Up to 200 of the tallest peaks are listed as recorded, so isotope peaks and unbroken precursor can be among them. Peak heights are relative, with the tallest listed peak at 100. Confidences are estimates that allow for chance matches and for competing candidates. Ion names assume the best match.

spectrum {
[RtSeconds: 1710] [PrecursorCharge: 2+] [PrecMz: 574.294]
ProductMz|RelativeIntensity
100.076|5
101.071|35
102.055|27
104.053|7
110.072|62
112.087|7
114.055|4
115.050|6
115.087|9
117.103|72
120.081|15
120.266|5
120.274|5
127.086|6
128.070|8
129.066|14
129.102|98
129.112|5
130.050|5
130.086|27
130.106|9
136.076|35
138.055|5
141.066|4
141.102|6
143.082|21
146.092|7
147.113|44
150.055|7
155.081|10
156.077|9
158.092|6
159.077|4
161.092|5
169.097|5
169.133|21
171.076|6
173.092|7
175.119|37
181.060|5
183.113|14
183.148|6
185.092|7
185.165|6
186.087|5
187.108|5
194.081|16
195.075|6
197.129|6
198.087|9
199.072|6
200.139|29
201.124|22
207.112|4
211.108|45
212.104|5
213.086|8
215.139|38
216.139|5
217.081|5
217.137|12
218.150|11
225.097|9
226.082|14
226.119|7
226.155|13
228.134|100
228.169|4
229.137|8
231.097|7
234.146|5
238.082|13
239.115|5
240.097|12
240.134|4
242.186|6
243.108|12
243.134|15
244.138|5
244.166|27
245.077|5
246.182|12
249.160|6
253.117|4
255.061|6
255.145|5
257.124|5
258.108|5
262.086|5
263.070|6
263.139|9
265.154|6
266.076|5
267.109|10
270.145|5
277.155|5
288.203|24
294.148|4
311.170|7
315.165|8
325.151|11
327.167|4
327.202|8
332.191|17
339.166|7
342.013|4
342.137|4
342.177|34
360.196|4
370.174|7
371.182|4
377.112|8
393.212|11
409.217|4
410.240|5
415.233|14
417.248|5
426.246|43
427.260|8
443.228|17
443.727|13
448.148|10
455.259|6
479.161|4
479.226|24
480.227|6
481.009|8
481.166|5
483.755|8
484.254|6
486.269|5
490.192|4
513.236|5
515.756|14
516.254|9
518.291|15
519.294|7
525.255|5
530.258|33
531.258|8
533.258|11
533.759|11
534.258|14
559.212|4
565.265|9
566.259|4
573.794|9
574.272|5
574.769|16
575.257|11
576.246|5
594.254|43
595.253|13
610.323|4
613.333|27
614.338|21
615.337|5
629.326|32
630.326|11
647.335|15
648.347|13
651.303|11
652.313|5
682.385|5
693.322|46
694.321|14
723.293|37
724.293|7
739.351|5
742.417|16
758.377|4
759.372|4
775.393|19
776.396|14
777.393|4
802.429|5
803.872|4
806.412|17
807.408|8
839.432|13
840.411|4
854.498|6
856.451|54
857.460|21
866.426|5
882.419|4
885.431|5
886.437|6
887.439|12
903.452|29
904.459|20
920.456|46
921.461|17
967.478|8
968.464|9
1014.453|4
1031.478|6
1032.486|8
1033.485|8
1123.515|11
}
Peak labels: 147.113 (y1); 218.150 (y2); 332.191 (y3); 479.226 (y4); 594.254 (y5); 693.322 (y6); 806.412 (y7); 920.456 (y8); 228.134 (b2); 342.177 (b3); 455.259 (b4); 129.102 (y1-H2O); 130.086 (y1-NH3); 201.124 (y2-NH3); 315.165 (y3-NH3); 530.258 (y5-CH4SO); 576.246 (y5-H2O); 629.326 (y6-CH4SO); 856.451 (y8-CH4SO); 1031.478 (y9-NH3); 515.756 (y9-H2O++); 211.108 (b2-NH3); 325.151 (b3-NH3); 200.139 (a2); 327.202 (int. NLV); 377.112 (int. DM(ox)N); 448.148 (int. DM(ox)NA); 101.071 (Imm-Q); 104.053 (Imm-M); 229.137 (b2 13C); 480.227 (y4 13C); 516.254 (y9-H2O++ 13C); 531.258 (y5-CH4SO 13C); 595.253 (y5 13C); 630.326 (y6-CH4SO 13C); 694.321 (y6 13C); 807.408 (y7 13C); 857.460 (y8-CH4SO 13C); 921.461 (y8 13C)
Candidates, best first:
- VQNLVDM(ox)NAK | 99%
Explained intensity: 37%
Bonds covered: 8 of 9
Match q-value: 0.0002
From protein: GH11935p (Ostgamma, Q8SY53)
Protein positions: 38-47
Species: Drosophila melanogaster
Stretches of unproven order: V1-Q2

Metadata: Organism(s): Drosophila melanogaster. Proteins were digested with trypsin. The peptide ions were fragmented by HCD; the mass spectrometer was Q Exactive.